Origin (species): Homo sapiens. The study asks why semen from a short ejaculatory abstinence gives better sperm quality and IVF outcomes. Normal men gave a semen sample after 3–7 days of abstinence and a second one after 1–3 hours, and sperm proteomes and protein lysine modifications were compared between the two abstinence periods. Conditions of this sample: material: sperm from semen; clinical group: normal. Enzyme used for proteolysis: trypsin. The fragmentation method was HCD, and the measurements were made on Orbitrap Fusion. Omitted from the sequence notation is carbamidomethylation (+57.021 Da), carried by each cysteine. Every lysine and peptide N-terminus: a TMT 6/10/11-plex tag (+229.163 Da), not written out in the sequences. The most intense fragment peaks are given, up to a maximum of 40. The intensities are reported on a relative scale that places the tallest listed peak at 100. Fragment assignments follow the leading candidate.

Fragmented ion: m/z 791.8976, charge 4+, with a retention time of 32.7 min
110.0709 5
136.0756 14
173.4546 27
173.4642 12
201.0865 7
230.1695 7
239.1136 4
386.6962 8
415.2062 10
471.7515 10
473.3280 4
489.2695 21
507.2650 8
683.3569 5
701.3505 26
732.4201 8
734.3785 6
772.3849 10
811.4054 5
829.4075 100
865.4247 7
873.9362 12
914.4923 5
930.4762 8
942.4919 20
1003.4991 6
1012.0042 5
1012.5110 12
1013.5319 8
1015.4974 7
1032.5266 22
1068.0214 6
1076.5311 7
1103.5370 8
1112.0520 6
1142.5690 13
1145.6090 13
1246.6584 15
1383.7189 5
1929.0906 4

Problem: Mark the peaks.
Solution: 732.4201 (y4); 1032.5266 (y7); 1145.6090 (y8); 1246.6584 (y9); 1383.7189 (y10); 873.9362 (y13++); 930.4762 (y14++); 1012.0042 (y15++); 1076.5311 (y16++); 1112.0520 (y17++); 489.2695 (b3); 701.3505 (b5); 772.3849 (b6); 829.4075 (b7); 942.4919 (b8); 1013.5319 (b9); 1142.5690 (b10); 1015.4974 (y7-NH3); 683.3569 (y10-H2O++); 734.3785 (y11-NH3++); 865.4247 (y13-NH3++); 1003.4991 (y15-NH3++); 1068.0214 (y16-NH3++); 1103.5370 (y17-NH3++); 811.4054 (b7-H2O); 914.4923 (a8); 201.0865 (internal AE); 239.1136 (internal TH); 110.0709 (imm. H); 136.0756 (imm. Y); 230.1695 (tag ion); 1012.5110 (y15++ iso1)

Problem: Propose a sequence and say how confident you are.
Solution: MGAPDAGLAEYLFDTHTLGNENKQN
Estimated probability: 99%

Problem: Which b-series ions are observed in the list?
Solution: b3, b5, b6, b7, b8, b9 and b10.

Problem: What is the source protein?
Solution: Ferritin, mitochondrial (FTMT, Q8N4E7), residues 218 to 242.

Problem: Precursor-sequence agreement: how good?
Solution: Since the calculated m/z is 791.8985, the error works out to -1.2 ppm.